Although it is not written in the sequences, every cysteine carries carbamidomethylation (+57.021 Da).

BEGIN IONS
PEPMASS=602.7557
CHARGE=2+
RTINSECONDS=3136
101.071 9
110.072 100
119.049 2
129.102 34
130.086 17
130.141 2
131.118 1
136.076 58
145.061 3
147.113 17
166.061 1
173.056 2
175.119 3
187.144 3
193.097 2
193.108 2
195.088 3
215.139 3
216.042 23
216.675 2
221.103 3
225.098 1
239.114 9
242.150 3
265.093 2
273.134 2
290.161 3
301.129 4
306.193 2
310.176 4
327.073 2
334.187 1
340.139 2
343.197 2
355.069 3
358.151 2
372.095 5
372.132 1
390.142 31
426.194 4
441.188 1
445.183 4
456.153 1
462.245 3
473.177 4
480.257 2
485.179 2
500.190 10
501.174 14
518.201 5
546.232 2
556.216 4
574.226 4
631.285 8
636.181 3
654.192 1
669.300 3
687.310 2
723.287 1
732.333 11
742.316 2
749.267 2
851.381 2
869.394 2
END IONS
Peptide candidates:
- DGYHTLQY[Phospho]K (very strong, 99%)
Modifications: phosphorylation on Y8
Elemental formula: C51H74N13O19P
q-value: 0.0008
Source protein: Disks large-associated protein 1 (Dlgap1, Q9D415)
Location: 116-124
Organism: Mus musculus
Neutral mass: 1203.497 Da
What each peak is: 101.07 is imm Q | 110.07 is imm H | 129.10 is y1-H2O | 130.09 is y1-NH3 | 136.08 is imm Y | 145.06 is a2 | 147.11 is y1 | 173.06 is b2 | 187.14 is TL-CO internal | 215.14 is TL internal | 216.04 is imm Y(ph) | 221.10 is HT-H2O internal | 239.11 is HT internal | 242.15 is LQ internal | 273.13 is YH-CO internal | 301.13 is YH internal | 343.20 is TLQ internal | 358.15 is GYH internal | 372.10 is QY[Phospho] internal | 372.13 is y2-H2O | 390.14 is y2 | 426.19 is y6-H2O^2+ | 445.18 is a4 | 473.18 is b4 | 480.26 is HTLQ internal | 485.18 is LQY[Phospho] internal | 500.19 is y3-H2O | 501.17 is y3-NH3 | 518.20 is y3 | 546.23 is a5 | 556.22 is b5-H2O | 574.23 is b5 | 631.29 is y4 | 669.30 is b6-H2O | 687.31 is b6 | 732.33 is y5 | 851.38 is y6-H2O | 869.39 is y6

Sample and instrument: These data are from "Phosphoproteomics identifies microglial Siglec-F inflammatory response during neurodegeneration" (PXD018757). Taxonomy: Mus musculus. The sample: method: TMT labelled, phosphopeptide enrichment, LC-MS/MS; extract: phosphotyrosine enrichment. The proteins were cleaved with trypsin. Note that fragmentation was by HCD.